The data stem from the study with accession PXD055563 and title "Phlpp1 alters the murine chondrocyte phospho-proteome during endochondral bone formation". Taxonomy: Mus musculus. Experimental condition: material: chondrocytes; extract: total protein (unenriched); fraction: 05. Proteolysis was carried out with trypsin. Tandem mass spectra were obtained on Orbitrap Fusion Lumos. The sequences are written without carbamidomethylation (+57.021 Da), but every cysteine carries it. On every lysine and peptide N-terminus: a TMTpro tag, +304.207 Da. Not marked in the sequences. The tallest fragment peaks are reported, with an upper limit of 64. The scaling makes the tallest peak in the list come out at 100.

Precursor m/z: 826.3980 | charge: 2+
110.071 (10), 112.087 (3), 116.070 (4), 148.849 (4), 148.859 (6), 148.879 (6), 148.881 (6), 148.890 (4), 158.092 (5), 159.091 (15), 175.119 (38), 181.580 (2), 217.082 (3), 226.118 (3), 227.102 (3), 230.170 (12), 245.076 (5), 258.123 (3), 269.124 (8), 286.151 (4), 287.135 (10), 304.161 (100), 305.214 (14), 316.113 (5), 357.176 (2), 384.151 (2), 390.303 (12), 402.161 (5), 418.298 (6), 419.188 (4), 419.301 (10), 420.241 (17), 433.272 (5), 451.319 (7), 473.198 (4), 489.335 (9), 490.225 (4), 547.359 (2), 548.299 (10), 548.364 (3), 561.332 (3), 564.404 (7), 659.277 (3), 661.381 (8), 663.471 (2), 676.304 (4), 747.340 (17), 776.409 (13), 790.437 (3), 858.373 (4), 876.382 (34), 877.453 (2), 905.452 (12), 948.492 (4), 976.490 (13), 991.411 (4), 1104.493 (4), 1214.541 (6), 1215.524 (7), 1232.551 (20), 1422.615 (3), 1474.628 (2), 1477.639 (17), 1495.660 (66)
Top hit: DQLDEAWADER
Probability: 0.99
Calculated monoisotopic mass: 1650.7810 Da
Precursor mass error: +0.3 ppm
Matched intensity: 64%
Bonds covered: 10 of 10
Source protein: Tensin-2 (Tns2, Q8CGB6)
Location: 401-411
Residues the ladder does not order: none
Peak annotations: y2 (304.161) | y1 (175.119) | y7 (876.382) | y10 (1232.551) | b1 (420.241) | y6 (747.340) | imm W (159.091) | whole tag (305.214) | b6 (976.490) | b4 (776.409) | b5 (905.452) | b2 (548.299) | y2-17 (287.135) | b3 (661.381) | y10-17 (1215.524) | y10-18 (1214.541) | int(DE) (245.076) | y3-17 (402.161) | int(DEA) (316.113) | y1-17 (158.092) | y9 (1104.493) | y3 (419.188) | y8 (991.411) | a6 (948.492) | y7-18 (858.373) | y5 (676.304) | y2-18 (286.151) | y4-17 (473.198) | y4 (490.225) | int(AW) (258.123) | imm R-17 (112.087) | y5-17 (659.277) | int(DE-28) (217.082) | a5 (877.453) | int(QLD) (357.176)